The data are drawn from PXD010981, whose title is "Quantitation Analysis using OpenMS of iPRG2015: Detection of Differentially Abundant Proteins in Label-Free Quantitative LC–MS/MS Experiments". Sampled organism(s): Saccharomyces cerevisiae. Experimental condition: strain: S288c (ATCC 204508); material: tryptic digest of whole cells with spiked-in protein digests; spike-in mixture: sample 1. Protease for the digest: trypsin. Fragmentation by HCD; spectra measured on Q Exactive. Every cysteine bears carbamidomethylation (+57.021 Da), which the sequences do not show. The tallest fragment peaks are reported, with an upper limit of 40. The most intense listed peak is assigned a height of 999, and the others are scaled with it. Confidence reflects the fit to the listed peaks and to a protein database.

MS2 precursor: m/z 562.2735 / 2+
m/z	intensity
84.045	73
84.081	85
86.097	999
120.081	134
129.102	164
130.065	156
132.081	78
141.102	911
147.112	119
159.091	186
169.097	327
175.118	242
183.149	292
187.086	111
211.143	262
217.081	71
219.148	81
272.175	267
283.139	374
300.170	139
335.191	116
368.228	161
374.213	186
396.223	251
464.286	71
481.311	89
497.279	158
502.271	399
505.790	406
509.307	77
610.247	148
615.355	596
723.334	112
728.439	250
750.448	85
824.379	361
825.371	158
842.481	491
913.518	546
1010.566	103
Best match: IWTLCDTSK
Conf.: very high
Modified residues: only the fixed ones
Molecular formula: C49H78N12O16S
Calculated mass: 1122.5379 Da
Error: -4.9 ppm
Bonds covered: 5 of 8
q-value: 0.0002
Measured neutral mass: 1122.532 Da
Order not fixed by the main ion series: I1-W2, C5-D6, T7-S8
What each peak is:
- imm K-17, 84.08
- imm L/I, 86.10
- y1-18, 129.10
- y1, 147.11
- imm W, 159.09
- a2, 272.18
- b2, 300.17
- y3, 335.19
- y5, 610.25
- y6, 723.33
- y7, 824.38